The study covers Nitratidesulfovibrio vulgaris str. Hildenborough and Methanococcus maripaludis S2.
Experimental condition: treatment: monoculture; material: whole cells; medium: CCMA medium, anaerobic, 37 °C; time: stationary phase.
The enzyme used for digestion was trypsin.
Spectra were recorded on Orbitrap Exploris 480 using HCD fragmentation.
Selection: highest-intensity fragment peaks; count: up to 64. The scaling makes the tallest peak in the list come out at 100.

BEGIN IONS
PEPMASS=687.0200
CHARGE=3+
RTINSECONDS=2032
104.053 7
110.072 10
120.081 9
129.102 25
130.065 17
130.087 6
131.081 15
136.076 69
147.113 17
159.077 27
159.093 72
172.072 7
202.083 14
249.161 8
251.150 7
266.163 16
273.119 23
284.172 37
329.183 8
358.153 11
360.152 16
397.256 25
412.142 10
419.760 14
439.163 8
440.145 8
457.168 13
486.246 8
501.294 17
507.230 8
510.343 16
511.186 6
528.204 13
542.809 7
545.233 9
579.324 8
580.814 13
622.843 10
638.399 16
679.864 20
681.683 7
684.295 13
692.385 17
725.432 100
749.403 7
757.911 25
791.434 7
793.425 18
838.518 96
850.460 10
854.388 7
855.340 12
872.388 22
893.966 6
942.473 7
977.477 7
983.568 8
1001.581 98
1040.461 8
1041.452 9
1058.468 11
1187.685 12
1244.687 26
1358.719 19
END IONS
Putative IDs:
* TGNSNAGVNGWYLSQILHK (0.50)
* TGNSNAGVNGWYLSQLLHK (0.50)
Leucine and isoleucine cannot be told apart here.
Measured neutral mass: 2058.038 Da
Peaks accounted for (top candidate):
imm H	110.072
y1-H2O	129.102
y1-NH3	130.087
a2	131.081
imm Y	136.076
y1	147.113
b2	159.077
imm W	159.093
internal GN	172.072
internal NS	202.083
internal LH	251.150
y2-H2O	266.163
b3	273.119
y2	284.172
internal LSQ	329.183
internal NGW	358.153
b4	360.152
y3	397.256
y7(2+)	419.760
b5-NH3	457.168
y8(2+)	501.294
y4	510.343
b6-NH3	528.204
b6	545.233
y10(2+)	622.843
y5	638.399
y11(2+)	679.864
b8-NH3	684.295
y6	725.432
y13-NH3(2+)	749.403
y13(2+)	757.911
y14(2+)	793.425
y7	838.518
b10	872.388
y16(2+)	893.966
y17-NH3(2+)	942.473
y8-H2O	983.568
y8	1001.581
b11-H2O	1040.461
b11	1058.468
y10	1244.687
y11	1358.719